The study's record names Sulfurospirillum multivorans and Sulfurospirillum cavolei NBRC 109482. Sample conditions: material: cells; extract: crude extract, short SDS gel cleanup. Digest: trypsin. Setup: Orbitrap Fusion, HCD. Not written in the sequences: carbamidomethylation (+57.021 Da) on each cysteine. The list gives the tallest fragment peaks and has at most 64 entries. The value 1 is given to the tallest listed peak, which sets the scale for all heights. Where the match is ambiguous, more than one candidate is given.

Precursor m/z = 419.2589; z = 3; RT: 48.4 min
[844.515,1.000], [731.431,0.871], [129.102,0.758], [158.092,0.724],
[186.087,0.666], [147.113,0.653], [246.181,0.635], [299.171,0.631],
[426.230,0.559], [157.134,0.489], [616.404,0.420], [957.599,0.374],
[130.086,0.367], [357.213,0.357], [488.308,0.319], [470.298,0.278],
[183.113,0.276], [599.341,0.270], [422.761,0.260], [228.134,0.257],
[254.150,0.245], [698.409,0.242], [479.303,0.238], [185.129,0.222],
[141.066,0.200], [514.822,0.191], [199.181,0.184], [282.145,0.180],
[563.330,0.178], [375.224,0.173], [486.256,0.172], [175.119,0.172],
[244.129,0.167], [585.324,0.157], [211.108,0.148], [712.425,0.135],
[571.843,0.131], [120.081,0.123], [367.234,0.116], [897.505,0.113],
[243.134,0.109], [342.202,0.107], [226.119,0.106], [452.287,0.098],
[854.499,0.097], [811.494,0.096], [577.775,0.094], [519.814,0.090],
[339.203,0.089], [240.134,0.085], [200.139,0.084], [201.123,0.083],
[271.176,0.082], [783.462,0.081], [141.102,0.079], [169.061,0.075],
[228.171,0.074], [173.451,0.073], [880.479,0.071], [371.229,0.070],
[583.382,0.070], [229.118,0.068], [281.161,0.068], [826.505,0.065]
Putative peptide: INALLDKLEVK
Match probability: 0.99
Not ruled out: n/a
Molecular formula: C57H102N14O17
Calculated monoisotopic mass: 1254.7547 Da
Precursor error: +0.1 ppm
Species: Sulfurospirillum multivorans
Measured neutral mass: 1254.755 Da
Stretches of unproven order: none
Annotated peaks: 844.515 [y7], 731.431 [y6], 129.102 [y1-H2O], 158.092 [int(NA-CO)], 186.087 [int(NA)], 147.113 [y1], 246.181 [y2], 299.171 [b3], 157.134 [int(AL-CO)], 616.404 [y5], 957.599 [y8], 130.086 [y1-NH3], 357.213 [y3-H2O], 488.308 [y4], 470.298 [y4-H2O], 422.761 [y7 2+], 228.134 [b2], 479.303 [y8 2+], 185.129 [int(AL)], 514.822 [y9 2+], 282.145 [b3-NH3], 563.330 [y10-NH3 2+], 375.224 [y3], 486.256 [int(DKLE)], 244.129 [int(DK)], 211.108 [b2-NH3], 571.843 [y10 2+], 243.134 [int(LE)], 342.202 [int(LLD)], 200.139 [a2], 201.123 [int(LD-CO)], 271.176 [a3], 228.171 [y2-H2O], 371.229 [int(KLE)], 229.118 [int(LD)], 281.161 [b3-H2O], 826.505 [y7-H2O]